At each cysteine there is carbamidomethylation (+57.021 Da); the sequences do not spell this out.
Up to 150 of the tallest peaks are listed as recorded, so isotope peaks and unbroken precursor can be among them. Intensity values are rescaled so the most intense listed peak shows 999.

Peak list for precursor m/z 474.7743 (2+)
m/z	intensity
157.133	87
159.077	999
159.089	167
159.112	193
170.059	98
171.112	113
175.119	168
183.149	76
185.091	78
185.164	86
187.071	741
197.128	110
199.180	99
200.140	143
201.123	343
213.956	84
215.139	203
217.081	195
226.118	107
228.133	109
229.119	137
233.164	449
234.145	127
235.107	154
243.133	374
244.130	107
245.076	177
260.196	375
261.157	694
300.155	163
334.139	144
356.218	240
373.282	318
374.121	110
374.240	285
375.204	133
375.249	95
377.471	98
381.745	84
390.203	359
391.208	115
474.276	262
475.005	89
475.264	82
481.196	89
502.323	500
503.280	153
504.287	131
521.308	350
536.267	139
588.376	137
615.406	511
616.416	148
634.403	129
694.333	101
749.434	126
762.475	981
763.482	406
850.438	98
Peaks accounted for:
260.196: y2 +LK
373.282: y3 +L
502.323: y4 +E
615.406: y5 +L
762.475: y6 +F
381.745: y6^2
187.071: b2 +GE
334.139: b3 +F
159.077: a2
356.218: int. LEL
390.203: int. EFL
391.208: int. EFL+i
763.482: y6+i
Ranked matches: {"GEFLELLK": 0.99}
Mods: none
Molecular formula: C45H73N9O13
Error: +1.3 ppm
Intensity explained: 43%
Bond coverage: 5 of 7
Protein match: DUF4214 domain-containing protein (aq_1079, O67172)
Residues: 257-264
Neutral mass: 947.534 Da

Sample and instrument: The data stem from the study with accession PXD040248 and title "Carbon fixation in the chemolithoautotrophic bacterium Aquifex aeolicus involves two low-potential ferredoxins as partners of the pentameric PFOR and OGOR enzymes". Source species: Aquifex aeolicus. Conditions of this sample: strain: VF5; material: cells; medium: SME mineral medium with thiosulfate under H2/CO2; time: late exponential phase; extract: total protein extract (5% SDS), S-Trap digestion. Proteolysis was carried out with trypsin. Spectra from Q Exactive, fragmentation method HCD.